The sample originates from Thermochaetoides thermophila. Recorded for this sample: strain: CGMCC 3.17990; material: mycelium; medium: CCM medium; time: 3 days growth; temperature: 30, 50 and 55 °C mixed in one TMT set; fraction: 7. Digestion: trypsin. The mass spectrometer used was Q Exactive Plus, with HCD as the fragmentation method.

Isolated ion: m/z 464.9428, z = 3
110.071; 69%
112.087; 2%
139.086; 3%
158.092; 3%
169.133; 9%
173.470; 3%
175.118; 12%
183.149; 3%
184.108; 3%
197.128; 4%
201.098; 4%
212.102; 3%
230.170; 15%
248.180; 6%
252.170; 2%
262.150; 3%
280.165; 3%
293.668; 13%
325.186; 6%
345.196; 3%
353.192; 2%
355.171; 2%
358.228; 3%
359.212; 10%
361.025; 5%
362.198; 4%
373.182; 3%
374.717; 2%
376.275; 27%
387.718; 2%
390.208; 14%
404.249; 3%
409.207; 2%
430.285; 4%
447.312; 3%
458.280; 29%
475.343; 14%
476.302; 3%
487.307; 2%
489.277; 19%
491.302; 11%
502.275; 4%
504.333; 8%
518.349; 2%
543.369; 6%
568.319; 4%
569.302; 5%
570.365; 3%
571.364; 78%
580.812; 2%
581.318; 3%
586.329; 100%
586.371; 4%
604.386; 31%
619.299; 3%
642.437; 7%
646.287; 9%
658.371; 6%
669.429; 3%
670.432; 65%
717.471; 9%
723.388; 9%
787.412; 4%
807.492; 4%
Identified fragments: 175.118 (y(1)) | 262.150 (y(2)) | 390.208 (y(3)) | 489.277 (y(4)) | 586.329 (y(5)) | 293.668 (y(5)++) | 723.388 (y(6)) | 362.198 (y(6)++) | 359.212 (b(1)) | 458.280 (b(2)) | 571.364 (b(3)) | 670.432 (b(4)) | 807.492 (b(5)) | 404.249 (b(5)++) | 158.092 (y(1)-NH3) | 373.182 (y(3)-NH3) | 568.319 (y(5)-H2O) | 569.302 (y(5)-NH3) | 353.192 (y(6)-H2O++) | 430.285 (a(2)) | 543.369 (a(3)) | 642.437 (a(4)) | 169.133 (PV-CO internal) | 197.128 (PV internal) | 325.186 (PVQ internal) | 110.071 (immonium H) | 112.087 (immonium R-NH3) | 230.170 (tag ion)
Candidates, best first:
* (+229.16)-EVLVHPVQSR (99%)
Modified residues: a TMT 6/10/11-plex tag on the N-terminus
Calculated monoisotopic mass: 1391.8088 Da
Precursor error: -1.6 ppm
Bonds covered: 9 of 9
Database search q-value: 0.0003
From protein: Uncharacterized protein (CTHT_0043980, G0S8Z4)
Residues: 639-648
Taxon: Chaetomium thermophilum
Observed mass: 1391.807 Da